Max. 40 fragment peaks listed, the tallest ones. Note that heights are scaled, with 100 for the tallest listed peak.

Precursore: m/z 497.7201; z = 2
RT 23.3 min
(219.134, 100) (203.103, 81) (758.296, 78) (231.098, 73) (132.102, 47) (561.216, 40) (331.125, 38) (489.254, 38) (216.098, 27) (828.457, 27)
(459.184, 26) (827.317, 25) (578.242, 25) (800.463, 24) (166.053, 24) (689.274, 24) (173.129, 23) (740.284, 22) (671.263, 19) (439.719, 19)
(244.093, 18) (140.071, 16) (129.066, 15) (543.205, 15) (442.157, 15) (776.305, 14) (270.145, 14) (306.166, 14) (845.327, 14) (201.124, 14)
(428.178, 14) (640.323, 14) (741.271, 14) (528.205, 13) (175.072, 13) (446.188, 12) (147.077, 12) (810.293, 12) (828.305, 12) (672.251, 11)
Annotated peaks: y1 at 132.102, SS-CO internal at 147.077, SS internal at 175.072, y2-H2O at 201.124, a2 at 203.103, SQ internal at 216.098, y2 at 219.134, b2 at 231.098, QD internal at 244.093, y3 at 306.166, SQD internal at 331.125, b4-H2O at 428.178, b4 at 446.188, SQDQ internal at 459.184, b5-H2O at 543.205, b5 at 561.216, b6-H2O at 671.263, b6-NH3 at 672.251, b6 at 689.274, b7-H2O at 758.296, b7 at 776.305, b8-H2O at 845.327
Match: TESQDQSSL, probability 0.60; or QTSEDQSLS, probability 0.40
The evidence is split between these peptides.

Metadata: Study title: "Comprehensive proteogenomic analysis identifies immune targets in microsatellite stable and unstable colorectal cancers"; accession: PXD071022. The origin of the sample is Homo sapiens. The peptides went into the measurement without being digested by a protease. The instrument in this experiment was Orbitrap Ascend.